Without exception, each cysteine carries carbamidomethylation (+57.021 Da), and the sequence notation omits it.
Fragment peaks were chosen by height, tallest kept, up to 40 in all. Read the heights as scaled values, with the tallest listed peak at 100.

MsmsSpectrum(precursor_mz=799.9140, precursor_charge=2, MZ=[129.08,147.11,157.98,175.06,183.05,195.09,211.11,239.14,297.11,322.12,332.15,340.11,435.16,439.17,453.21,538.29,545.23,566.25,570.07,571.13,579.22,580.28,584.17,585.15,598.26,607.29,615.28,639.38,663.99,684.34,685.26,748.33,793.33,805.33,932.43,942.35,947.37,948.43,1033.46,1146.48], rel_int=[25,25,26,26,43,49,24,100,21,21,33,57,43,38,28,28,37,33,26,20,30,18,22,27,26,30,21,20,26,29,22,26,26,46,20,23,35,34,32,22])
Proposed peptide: THTLILDEMGGVGQK (confidence 0.99)
Molecular formula: C68H115N19O23S | Calculated mass: 1597.8134 Da | Share of listed intensity explained: 45% | Bonds covered: 8 of 14 | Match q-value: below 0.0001 | Protein match: NAD(P)H-quinone oxidoreductase chain 4 1 (ndhD1, Q118H6) | Protein positions: 356-370 | Taxon: Trichodesmium erythraeum | Residues whose order the peaks leave open: T1-H2, L6-D7, E8-M9, G10-V12, G13-Q14
Marked peaks: [(129.08, "y1-H2O"), (147.11, "y1"), (211.11, "a2"), (239.14, "b2"), (322.12, "b3-H2O"), (332.15, "y3"), (340.11, "b3"), (435.16, "b4-H2O"), (453.21, "b4"), (538.29, "a5"), (545.23, "y6"), (566.25, "b5"), (805.33, "y8"), (1033.46, "y10"), (1146.48, "y11")]

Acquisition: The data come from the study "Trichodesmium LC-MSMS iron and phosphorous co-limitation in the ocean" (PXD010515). Biological source: Trichodesmium erythraeum IMS101. Sample details: strain: IMS101. Digestion: trypsin. For these measurements the instrument was Orbitrap Fusion. The fragment scans are low resolution (about ±0.5 m/z).